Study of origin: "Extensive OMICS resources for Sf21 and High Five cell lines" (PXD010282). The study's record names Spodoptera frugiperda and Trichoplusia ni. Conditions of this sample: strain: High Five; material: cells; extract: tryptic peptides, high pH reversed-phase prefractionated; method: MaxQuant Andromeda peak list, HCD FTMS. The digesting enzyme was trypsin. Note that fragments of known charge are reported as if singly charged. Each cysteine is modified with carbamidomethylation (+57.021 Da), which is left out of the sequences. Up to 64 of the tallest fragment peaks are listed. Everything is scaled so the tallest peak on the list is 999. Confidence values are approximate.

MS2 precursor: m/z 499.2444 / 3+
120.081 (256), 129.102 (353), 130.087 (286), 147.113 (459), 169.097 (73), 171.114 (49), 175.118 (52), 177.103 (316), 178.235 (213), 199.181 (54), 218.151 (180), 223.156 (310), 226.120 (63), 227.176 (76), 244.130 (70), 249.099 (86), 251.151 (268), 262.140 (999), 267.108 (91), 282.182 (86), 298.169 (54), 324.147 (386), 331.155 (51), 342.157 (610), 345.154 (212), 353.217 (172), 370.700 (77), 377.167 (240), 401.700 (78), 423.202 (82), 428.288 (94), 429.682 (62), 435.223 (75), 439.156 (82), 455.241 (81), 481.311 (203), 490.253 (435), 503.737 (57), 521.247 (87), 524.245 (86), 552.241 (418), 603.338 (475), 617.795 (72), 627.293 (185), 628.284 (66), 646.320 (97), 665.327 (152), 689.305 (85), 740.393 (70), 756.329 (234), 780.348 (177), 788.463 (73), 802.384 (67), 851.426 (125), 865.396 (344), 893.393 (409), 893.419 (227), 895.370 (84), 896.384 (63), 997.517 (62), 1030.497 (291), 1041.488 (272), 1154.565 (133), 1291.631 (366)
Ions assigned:
- 262.140: y_2+
- 342.157: b_3+
- 603.338: y_5+
- 147.113: y_1+
- 490.253: y_4+
- 893.393: b_8+
- 324.147: b_3-H2O+
- 1291.631: y_11+
- 129.102: y_1-H2O+
- 865.396: a_8+
- 177.103: a_2+
- 223.156: int(HI-CO)
- 130.087: y_1-NH3+
- 1041.488: y_9+
- 251.151: int(HI)
- 120.081: immonium F
- 377.167: y_3+
- 756.329: b_7+
- 627.293: b_6+
- 1154.565: y_10+
- 851.426: y_7-H2O+
- 646.320: y_11++
- 267.108: int(EH)
- 521.247: y_9++
- 249.099: int(EH-H2O)
- 439.156: int(GDEH)
- 423.202: int(HIGD)
- 455.241: b_4+
- 370.700: y_6++
- 227.176: int(LL)
- 435.223: y_7++
- 617.795: b_11++
- 740.393: y_6+
- 244.130: y_2-H2O+
- 503.737: b_9++
- 199.181: int(LL-CO)
- 171.114: int(IG)
First choice: GFHIGDEHLLDDK (prob. 99%)
Modifications: none
Chemical formula: C66H98N18O22
Calculated mass: 1494.7103 Da
Precursor error: +0.7 ppm
Share of listed intensity explained: 72%
Bond coverage: 10 of 12
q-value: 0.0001
Source protein: U4/U6.U5 tri-snRNP-associated protein 1 (LOC113497625, A0A7E5VXF9)
Neutral mass: 1494.711 Da
Residues whose order the peaks leave open: G1-F2, G5-D6